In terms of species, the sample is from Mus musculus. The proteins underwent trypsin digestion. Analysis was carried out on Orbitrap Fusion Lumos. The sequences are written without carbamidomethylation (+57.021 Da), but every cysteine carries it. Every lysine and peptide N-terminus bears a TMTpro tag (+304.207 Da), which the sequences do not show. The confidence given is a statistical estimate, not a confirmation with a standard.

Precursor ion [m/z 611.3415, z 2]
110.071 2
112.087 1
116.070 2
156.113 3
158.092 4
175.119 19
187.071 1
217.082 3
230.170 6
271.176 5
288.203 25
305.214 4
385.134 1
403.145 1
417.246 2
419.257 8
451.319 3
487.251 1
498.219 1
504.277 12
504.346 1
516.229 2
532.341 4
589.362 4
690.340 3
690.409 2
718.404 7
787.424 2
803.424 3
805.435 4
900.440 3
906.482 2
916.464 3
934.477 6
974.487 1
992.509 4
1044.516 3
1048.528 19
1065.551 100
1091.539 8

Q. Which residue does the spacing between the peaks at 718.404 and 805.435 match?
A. For a gap of 87.031, the match is serine (S), with residue mass 87.032.

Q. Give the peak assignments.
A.
175.119,y(1) +R
288.203,y(2) +I
417.246,y(3) +E
504.277,y(4) +S
690.340,y(6) +GE
803.424,y(7) +L
419.257,b(1) +N
532.341,b(2) +L
589.362,b(3) +G
718.404,b(4) +E
805.435,b(5) +S
934.477,b(6) +E
158.092,y(1)-NH3
271.176,y(2)-NH3
487.251,y(4)-NH3
787.424,b(5)-H2O
916.464,b(6)-H2O
504.346,a(2)
690.409,a(4)
906.482,a(6)
403.145,int GESE
112.087,immonium R-NH3
305.214,cleaved tag

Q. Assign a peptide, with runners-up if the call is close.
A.
* NLGESEIR (confidence 0.99)

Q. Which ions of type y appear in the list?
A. y1, y2, y3, y4, y6 and y7.

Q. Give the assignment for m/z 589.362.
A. You are looking at b(3) at m/z 589.362, which corresponds to the first 3 residues (NLG), charge 1+.